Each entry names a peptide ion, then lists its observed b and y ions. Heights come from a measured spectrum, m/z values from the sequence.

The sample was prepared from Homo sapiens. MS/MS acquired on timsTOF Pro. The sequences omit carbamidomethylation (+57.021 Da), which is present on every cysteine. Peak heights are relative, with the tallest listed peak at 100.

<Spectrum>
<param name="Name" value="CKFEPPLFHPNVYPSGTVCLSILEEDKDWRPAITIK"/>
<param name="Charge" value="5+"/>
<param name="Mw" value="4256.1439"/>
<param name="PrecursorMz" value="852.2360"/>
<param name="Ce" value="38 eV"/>
<mass_to_charge>565.244 492.803 914.004 614.364 1019.502 436.201 627.310 800.920 1094.078 1014.062 642.419 957.520 550.317 578.784 736.399 1222.646 733.866 289.133 907.440 935.951 857.462 1036.009 671.878 1314.689 662.297 1143.612 1396.220 1116.024 474.329 1629.788 984.599 815.398 1342.748 361.245 684.332 986.475 1156.561 1266.162</mass_to_charge>
<h>100 85 81 79 73 72 69 69 64 63 55 51 46 46 46 45 44 42 40 37 37 37 34 34 32 32 31 30 27 27 24 23 16 15 13 8 7 7</h>
<assignment>"b4" "y8++" "y15++" "y10++" "b8" "b3" "b10++" "y13++" "y18++" "y17++" "y6" "y16++" "y9++" "b9++" "y12++" "y21++" "b12++" "b2" "b15++" "b16++" "y14++" "b18++" "y11++" "y23++" "b5" "y19++" "y24++" "b19++" "y4" "b13" "y8" "b13++" "y11" "y3" "b11++" "b17++" "b9" "y22++"</assignment>
</Spectrum>

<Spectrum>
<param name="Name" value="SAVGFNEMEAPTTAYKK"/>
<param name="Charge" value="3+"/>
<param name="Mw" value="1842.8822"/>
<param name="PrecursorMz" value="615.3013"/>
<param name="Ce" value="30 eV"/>
<mass_to_charge>808.456 843.414 509.308 440.250 504.772 793.880 576.278 438.271 711.404 879.493 404.732 691.835 1139.577 1382.662 610.356 765.369 1036.440 1268.619 570.292 634.813 705.320 1008.536 462.235 275.208</mass_to_charge>
<h>100 79 70 68 65 62 52 45 45 45 42 40 38 38 37 34 31 31 30 30 26 22 21 11</h>
<assignment>"y7" "y15++" "y4" "y8++" "y9++" "y14++" "b6" "y3" "y6" "y8" "y7++" "y12++" "y10" "y12" "y5" "y13++" "b10" "y11" "y10++" "y11++" "b7" "y9" "b5" "y2"</assignment>
</Spectrum>

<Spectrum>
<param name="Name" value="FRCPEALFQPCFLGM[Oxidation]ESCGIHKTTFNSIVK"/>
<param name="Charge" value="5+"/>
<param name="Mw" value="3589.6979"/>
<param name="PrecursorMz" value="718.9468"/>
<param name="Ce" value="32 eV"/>
<mass_to_charge>874.424 761.340 437.716 690.303 464.207 1149.551 561.260 381.174 511.250 862.408 575.279 1021.492 345.655 304.177 1616.727</mass_to_charge>
<h>100 79 64 58 55 39 35 32 28 27 26 20 15 10 10</h>
<assignment>"b7" "b6" "b7++" "b5" "b3" "b9" "b4" "b6++" "b8++" "b14++" "b9++" "b8" "b5++" "b2" "b27++"</assignment>
</Spectrum>